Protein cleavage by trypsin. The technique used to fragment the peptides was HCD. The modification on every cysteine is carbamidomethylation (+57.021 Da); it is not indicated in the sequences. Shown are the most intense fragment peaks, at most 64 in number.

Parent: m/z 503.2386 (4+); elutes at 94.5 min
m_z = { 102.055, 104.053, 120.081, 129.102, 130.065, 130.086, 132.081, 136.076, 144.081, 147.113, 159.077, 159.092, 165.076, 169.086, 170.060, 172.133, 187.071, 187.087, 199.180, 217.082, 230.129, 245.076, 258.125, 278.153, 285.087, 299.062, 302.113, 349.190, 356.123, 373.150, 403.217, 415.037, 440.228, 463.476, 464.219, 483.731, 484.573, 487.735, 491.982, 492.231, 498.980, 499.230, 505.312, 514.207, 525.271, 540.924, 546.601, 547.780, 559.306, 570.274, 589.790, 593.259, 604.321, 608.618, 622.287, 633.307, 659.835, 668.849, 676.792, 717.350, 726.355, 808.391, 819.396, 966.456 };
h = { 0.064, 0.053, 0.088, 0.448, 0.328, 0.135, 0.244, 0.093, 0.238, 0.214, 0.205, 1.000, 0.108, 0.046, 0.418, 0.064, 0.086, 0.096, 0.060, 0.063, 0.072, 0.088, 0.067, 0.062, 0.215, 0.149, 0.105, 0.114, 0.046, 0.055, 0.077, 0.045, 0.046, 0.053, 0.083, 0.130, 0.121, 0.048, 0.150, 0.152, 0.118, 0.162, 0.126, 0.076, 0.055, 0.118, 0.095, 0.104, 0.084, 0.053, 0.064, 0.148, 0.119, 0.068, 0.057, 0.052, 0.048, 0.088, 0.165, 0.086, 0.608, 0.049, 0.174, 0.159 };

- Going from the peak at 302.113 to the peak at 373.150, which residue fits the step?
  gap=71.037; residue=alanine (A); residue mass=71.037

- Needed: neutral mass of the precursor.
  Computed: 2008.925 Da. Method: (m/z − 1.00728) × 4.

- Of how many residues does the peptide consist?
  Residues: 17.

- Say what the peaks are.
  159.092 (W immonium) | 726.355 (y13++) | 129.102 (y1-H2O) | 147.113 (y1) | 159.077 (int. GT) | 819.396 (y14++) | 499.230 (parent-NH3++++ M+1) | 966.456 (y9) | 593.259 (y5) | 130.086 (y1-NH3) | 483.731 (y9++) | 484.573 (y13+++) | 604.321 (y11++) | 498.980 (parent-NH3++++) | 349.190 (y3) | 302.113 (b2) | 547.780 (y10++) | 546.601 (y14+++) | 245.076 (int. N[+0.9840]E) | 717.350 (y13-H2O++) | 187.071 (int. DA) | 464.219 (y4) | 403.217 (y11+++) | 230.129 (int. AW-CO) | 608.618 (y16+++) | 258.125 (int. AW) | 102.055 (E immonium) | 217.082 (int. N[+0.9840]E-CO) | 278.153 (y2) | 373.150 (b3) | 570.274 (y15+++) | 104.053 (M immonium) | 808.391 (y7) | 659.835 (y12-H2O++)

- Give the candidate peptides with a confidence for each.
  1) WDAWN[+0.9840]ELKGTSKEDAMK [0.99]